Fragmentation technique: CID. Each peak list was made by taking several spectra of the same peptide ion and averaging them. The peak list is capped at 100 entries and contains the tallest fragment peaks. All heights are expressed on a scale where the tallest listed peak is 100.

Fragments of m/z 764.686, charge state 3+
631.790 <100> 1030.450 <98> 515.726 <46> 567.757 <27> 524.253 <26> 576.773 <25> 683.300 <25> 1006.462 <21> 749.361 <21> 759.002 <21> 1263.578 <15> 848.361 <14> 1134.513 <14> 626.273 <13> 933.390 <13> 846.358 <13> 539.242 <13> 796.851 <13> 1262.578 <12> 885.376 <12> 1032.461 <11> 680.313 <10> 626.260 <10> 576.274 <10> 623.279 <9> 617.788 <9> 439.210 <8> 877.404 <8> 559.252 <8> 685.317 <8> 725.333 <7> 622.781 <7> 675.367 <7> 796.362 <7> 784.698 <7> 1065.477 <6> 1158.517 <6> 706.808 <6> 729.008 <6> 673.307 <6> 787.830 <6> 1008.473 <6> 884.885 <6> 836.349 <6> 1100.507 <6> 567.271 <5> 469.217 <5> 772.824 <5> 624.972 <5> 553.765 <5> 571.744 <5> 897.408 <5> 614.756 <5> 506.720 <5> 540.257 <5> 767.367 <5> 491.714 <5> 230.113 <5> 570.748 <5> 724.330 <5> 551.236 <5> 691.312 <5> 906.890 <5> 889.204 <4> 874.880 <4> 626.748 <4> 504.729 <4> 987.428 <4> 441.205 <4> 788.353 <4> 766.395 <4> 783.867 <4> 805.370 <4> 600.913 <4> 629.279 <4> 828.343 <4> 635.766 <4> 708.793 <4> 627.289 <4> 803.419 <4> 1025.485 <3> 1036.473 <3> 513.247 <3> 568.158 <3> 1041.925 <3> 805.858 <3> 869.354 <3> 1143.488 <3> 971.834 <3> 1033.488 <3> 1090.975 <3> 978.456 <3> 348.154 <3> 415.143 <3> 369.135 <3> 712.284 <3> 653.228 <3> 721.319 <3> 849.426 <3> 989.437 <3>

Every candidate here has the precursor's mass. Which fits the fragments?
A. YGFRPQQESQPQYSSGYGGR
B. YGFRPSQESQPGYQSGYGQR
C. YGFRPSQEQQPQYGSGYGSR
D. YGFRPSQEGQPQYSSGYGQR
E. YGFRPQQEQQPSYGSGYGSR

E, i.e. YGFRPQQEQQPSYGSGYGSR.

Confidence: 99%
Ion assignments: 631.790 b10++ | 1030.450 y10+ | 515.726 y10++ | 567.757 b9++ | 524.253 b4+ | 683.300 y7+ | 1006.462 b8+ | 749.361 b6+ | 759.002 parent-NH3+++ | 1263.578 b10+ iso1 | 1134.513 b9+ | 626.273 y6+ | 933.390 y9+ | 846.358 y8+ | 539.242 y5+ | 796.851 b13-NH3++ | 1262.578 b10+ | 885.376 y16++ iso1 | 680.313 b11++ | 623.279 b10-NH3++ | 439.210 b7++ | 877.404 b7+ | 559.252 b9-NH3++ | 622.781 b10-H2O++ | 796.362 b13-H2O++ | 1158.517 y11+ | 884.885 y16++ | 836.349 y15++ | 897.408 b16-NH3++ | 506.720 y10-H2O++ | 570.748 y11-H2O++ | 691.312 y18+++ | 987.428 b17++ | 441.205 internal-QQPS | 805.370 b13++ | 828.343 y8-H2O+ | 1036.473 y18++ | 805.858 b13++ iso1 | 978.456 a8+ | 348.154 internal-PSY | 849.426 a7+ | 989.437 b8-NH3+